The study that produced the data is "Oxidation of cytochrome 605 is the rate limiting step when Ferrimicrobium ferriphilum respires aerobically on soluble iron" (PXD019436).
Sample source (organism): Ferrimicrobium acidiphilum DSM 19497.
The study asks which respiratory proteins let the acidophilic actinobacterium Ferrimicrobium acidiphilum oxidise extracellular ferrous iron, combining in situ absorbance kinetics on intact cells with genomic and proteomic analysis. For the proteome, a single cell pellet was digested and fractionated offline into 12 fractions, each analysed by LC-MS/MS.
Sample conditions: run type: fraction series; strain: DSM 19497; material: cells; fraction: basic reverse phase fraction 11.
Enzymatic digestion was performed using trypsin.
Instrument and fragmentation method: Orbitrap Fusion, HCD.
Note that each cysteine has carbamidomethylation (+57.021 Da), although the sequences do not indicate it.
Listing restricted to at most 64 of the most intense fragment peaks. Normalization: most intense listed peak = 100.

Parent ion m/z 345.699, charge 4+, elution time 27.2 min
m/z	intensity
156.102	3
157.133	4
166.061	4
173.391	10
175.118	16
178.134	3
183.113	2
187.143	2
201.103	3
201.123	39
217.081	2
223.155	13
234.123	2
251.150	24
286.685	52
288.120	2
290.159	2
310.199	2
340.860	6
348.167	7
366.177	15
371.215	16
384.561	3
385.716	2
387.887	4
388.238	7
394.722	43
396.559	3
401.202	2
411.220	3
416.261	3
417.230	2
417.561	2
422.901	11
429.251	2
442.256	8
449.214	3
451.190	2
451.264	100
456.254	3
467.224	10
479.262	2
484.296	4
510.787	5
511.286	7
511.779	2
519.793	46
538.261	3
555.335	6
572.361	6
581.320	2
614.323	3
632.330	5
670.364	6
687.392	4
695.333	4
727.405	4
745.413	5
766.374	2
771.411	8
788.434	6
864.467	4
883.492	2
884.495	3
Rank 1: IDIHLTDAIGRR (prob. 0.99)
Mods: none; Monoisotopic mass: 1378.7681 Da; Backbone bonds with an ion: 9 of 11; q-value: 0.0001; Organism: Ferrimicrobium acidiphilum; Measured neutral mass: 1378.767 Da; Order not fixed by the main ion series: A8-I9, G10-R11
Ions assigned:
| m/z | ion |
|---|---|
| 175.118 | y1 |
| 201.123 | a2 |
| 217.081 | int TD |
| 223.155 | int IH-CO |
| 251.150 | int IH |
| 286.685 | y5^2 |
| 288.120 | int TDA |
| 366.177 | int DIH |
| 371.215 | y3-NH3 |
| 384.561 | y10^3 |
| 385.716 | y7-H2O^2 |
| 388.238 | y3 |
| 394.722 | y7^2 |
| 401.202 | int LTDA |
| 422.901 | y11^3 |
| 442.256 | y8-H2O^2 |
| 451.264 | y8^2 |
| 467.224 | int HLTD |
| 479.262 | b4 |
| 484.296 | y4-NH3 |
| 510.787 | y9-H2O^2 |
| 511.286 | y9-NH3^2 |
| 519.793 | y9^2 |
| 555.335 | y5-NH3 |
| 572.361 | y5 |
| 670.364 | y6-NH3 |
| 687.392 | y6 |
| 771.411 | y7-NH3 |
| 788.434 | y7 |
| 884.495 | y8-NH3 |